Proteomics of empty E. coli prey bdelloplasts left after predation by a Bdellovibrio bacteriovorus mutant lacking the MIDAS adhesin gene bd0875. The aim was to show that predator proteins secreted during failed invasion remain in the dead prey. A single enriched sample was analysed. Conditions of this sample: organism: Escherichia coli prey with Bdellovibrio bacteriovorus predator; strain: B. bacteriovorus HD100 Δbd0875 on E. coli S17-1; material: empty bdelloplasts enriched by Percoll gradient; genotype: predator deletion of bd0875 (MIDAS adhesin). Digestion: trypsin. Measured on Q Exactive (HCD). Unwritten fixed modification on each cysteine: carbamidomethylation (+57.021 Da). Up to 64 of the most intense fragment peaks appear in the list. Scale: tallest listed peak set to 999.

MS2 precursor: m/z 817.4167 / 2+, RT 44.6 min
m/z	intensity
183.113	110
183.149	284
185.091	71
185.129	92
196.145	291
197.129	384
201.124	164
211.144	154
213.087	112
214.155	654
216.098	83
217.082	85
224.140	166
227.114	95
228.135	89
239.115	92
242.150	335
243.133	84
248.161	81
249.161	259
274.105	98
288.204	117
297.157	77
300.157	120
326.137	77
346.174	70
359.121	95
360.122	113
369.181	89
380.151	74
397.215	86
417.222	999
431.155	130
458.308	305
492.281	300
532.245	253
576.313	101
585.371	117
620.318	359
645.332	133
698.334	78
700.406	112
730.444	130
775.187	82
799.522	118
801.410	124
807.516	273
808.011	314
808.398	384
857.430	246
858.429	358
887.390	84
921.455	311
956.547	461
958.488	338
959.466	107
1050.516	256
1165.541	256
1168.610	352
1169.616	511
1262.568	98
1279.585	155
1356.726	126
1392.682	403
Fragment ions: 417.222: y4, 532.245: y5, 645.332: y6, 808.398: y7, 1050.516: y9, 1165.541: y10, 1279.585: y11, 1392.682: y12, 242.150: b2, 1262.568: y11-NH3, 224.140: b2-H2O, 214.155: a2, 359.121: internal-NDE
Best candidate: QIINDELYLDGNAR [99%]
Modified residues: none; Elemental formula: C70H112N20O25; Calculated mass: 1632.8107 Da; Precursor error: +5.0 ppm; Share of listed intensity explained: 32%; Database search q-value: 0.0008; Measured neutral mass: 1632.819 Da; Specificity: one end was not made by the enzyme